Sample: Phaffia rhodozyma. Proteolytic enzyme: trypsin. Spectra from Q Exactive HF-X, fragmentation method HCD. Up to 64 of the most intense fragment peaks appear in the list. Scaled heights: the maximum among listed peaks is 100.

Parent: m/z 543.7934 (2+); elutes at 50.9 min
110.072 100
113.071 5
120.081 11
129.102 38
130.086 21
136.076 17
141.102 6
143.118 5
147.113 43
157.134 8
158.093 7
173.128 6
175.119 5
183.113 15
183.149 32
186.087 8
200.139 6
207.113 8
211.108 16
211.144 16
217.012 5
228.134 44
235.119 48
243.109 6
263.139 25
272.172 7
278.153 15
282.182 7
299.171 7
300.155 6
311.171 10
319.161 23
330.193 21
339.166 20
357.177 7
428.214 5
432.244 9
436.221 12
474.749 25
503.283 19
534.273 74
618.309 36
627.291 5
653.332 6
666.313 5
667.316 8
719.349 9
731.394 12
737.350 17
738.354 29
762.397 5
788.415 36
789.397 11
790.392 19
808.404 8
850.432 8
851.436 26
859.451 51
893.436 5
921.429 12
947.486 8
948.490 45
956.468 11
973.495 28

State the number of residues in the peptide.
Residues: 11.

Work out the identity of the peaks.
147.113 y1 +K; 319.161 y3 +GD; 432.244 y4 +L; 503.283 y5 +A; 618.309 y6 +D; 731.394 y7 +I; 788.415 y8 +G; 859.451 y9 +A; 973.495 y10 +N; 228.134 b2 +IN; 299.171 b3 +A; 129.102 y1-H2O; 130.086 y1-NH3; 956.468 y10-NH3; 211.108 b2-NH3; 339.166 b4-NH3; 200.139 a2; 243.109 internal NAG; 300.155 internal IDA; 357.177 internal AGID

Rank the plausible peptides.
1) INAGIDALGDK (prob. 99%)

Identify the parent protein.
Glucose-repressible protein Grg1 (grg1, Q9C1U6), residues 46 to 56 (shared; other genes: 1).

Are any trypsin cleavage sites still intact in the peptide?
No, none.

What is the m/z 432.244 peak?
Ion y4 is the peak at m/z 432.244: the last 4 residues (LGDK), charge 1+.

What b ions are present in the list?
b2 and b3.